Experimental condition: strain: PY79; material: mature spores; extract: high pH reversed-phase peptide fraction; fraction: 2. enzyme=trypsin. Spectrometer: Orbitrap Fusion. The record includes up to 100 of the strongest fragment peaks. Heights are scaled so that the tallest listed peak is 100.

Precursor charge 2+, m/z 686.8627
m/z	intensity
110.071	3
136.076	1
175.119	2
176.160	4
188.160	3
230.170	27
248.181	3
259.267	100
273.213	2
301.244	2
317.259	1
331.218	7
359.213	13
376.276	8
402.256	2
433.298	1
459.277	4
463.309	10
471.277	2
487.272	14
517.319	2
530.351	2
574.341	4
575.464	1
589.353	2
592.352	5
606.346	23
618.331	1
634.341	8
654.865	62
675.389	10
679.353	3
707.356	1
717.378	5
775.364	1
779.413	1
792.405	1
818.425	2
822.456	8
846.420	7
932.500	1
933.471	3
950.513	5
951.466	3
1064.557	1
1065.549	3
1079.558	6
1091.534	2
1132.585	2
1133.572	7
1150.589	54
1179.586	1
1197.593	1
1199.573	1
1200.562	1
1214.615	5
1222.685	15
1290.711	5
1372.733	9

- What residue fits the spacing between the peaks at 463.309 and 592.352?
  For a gap of 129.043, the match is glutamate (E), with residue mass 129.043.

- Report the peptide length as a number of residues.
  Its length is 7 residues.

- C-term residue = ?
  Lysine, symbol K.

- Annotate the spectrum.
  376.28: y1 | 463.31: y2 | 592.35: y3 | 359.21: b1 | 487.27: b2 | 634.34: b3 | 574.34: y3-H2O | 675.39: y4-CH4SO | 822.46: y5-CH4SO | 950.51: y6-CH4SO | 717.38: b4-CH4SO | 846.42: b5-CH4SO | 331.22: a1 | 459.28: a2 | 606.35: a3 | 654.87: prec-CH4SO++ | 230.17: tag ion

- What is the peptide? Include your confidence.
  1) (+229.16)-EQFM(+15.99)ESK(+229.16), very high, 99%

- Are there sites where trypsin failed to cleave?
  No.

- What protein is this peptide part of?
  Uncharacterized protein YhzB (yhzB, O31588), residues 92 to 98.

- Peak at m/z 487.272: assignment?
  m/z 487.272 is b2: the first 2 residues (EQ), charge 1+.